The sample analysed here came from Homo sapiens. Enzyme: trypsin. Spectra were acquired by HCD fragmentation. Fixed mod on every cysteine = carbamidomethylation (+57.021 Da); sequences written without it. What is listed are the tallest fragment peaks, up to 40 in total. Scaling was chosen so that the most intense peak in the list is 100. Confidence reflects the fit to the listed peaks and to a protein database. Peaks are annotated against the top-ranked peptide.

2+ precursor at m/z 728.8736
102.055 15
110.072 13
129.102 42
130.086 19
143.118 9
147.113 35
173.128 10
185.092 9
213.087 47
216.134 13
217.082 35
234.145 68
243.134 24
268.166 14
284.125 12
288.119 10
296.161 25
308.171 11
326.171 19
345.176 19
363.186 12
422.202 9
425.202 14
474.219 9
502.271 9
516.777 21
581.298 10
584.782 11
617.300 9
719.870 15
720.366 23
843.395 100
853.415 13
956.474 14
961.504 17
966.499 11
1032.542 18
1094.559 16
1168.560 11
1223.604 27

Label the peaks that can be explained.
147.113 y1, 234.145 y2, 363.186 y3, 961.504 y8, 1032.542 y9, 516.777 y9++, 581.298 y10++, 296.161 b3, 425.202 b4, 853.415 b8, 966.499 b9, 1094.559 b10, 1223.604 b11, 129.102 y1-H2O, 130.086 y1-NH3, 216.134 y2-H2O, 345.176 y3-H2O, 474.219 y4-NH3, 268.166 a3, 719.870 parent-H2O++, 720.366 parent-NH3++, 217.082 int ES, 243.134 int LE, 288.119 int EAS, 102.055 Imm-E

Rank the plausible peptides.
(pyro)-QALEASNRIQESK
ID confidence: 0.99
Other possibilities: none in contention